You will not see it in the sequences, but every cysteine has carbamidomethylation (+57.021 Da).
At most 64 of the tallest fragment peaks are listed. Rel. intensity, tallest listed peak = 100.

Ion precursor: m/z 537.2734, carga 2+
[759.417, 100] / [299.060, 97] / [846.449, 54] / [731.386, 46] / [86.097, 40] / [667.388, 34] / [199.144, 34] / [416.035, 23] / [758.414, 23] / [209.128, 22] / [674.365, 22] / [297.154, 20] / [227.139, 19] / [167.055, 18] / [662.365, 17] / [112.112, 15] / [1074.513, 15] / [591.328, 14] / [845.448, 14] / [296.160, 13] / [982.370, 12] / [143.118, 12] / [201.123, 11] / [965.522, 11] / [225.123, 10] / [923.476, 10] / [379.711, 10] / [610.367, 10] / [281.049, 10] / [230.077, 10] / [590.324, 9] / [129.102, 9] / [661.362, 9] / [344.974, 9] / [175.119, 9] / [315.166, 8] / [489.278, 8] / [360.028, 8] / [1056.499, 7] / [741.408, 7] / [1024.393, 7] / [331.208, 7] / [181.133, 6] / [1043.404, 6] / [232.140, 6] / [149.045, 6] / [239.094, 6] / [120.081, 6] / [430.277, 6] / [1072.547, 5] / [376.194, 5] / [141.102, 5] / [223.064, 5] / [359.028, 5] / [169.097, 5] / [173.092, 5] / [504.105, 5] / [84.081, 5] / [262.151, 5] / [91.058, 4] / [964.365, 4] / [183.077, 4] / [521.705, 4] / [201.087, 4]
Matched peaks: 731.386 (y7) | 86.097 (imm. L/I) | 667.388 (y7-CH4SO) | 674.365 (y6) | 610.367 (y6-CH4SO) | 230.077 (b3) | 175.119 (y1) | 331.208 (y3) | 232.140 (y2) | 430.277 (y4)
Rank 1: GDGIGPM[Oxidation]VVGR 85%; else GDGIGP[Oxidation]MVVGR 10%
Positional isomers that this scan does not fully resolve.
Chemical formula: C44H76N14O15S; Precursor mass error: -1.2 ppm; Matched intensity: 20%; Precursor neutral mass: 1072.532 Da; Specificity: one end was not made by the enzyme; Order not shown by the fragments: G1-G3, P6-M7

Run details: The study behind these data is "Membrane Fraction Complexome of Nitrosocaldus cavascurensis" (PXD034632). Source organism: Candidatus Nitrosocaldus cavascurensis. Experimental condition: material: cell membrane fraction; medium: freshwater medium with 1 mM ammonium chloride and 1 mM pyruvate; setting: bioreactor batch culture at 68 °C, pH 7.0; extract: n-dodecyl-beta-D-maltoside solubilized membrane proteins, blue-native PAGE gel bands. Digest: trypsin. Measured on Q Exactive HF. Processing: isotope clusters collapsed and converted to charge 1; other peaks left as measured.